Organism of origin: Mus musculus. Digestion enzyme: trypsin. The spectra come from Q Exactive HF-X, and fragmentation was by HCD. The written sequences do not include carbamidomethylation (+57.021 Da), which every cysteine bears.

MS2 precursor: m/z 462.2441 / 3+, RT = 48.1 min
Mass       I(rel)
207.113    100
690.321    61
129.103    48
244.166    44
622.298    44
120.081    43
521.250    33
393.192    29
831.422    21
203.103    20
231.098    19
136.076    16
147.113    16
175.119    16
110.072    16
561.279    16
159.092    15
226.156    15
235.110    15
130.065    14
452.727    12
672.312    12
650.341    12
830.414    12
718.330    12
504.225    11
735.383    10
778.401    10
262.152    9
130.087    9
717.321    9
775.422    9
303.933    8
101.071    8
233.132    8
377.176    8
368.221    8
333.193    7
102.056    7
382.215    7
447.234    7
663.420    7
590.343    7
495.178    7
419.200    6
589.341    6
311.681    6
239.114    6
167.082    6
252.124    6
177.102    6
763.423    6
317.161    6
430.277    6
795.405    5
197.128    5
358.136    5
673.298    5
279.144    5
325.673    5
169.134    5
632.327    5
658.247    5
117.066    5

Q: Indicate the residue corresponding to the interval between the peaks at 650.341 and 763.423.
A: The spacing comes out at 113.082. That corresponds to leucine or isoleucine (L/I), residue mass 113.084.

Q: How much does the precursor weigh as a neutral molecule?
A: 1383.710 Da, the result of (m/z minus 1.00728) times 3.

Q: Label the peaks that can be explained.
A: 175.119 y1+ +R; 262.152 y2+ +S; 393.192 y3+ +M; 521.250 y4+ +Q; 622.298 y5+ +T; 735.383 y6+ +L; 226.156 b2+ +KP; 650.341 b5+ +HTW; 325.673 b5++; 763.423 b6+ +L; 382.215 b6++; 504.225 y4-NH3+; 252.124 y4-H2O++; 452.727 y7-NH3++; 447.234 b4-NH3+; 632.327 b5-H2O+; 317.161 b5-NH3++; 101.071 immonium Q; 110.072 immonium H; 159.092 immonium W

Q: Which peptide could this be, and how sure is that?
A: KPHTWLTQMSR, almost certain, 99%

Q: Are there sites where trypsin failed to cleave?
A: No, none.

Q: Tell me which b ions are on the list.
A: b2, b5 and b6.

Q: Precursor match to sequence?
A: The calculated m/z comes out at 462.2433, for an error of +1.7 ppm.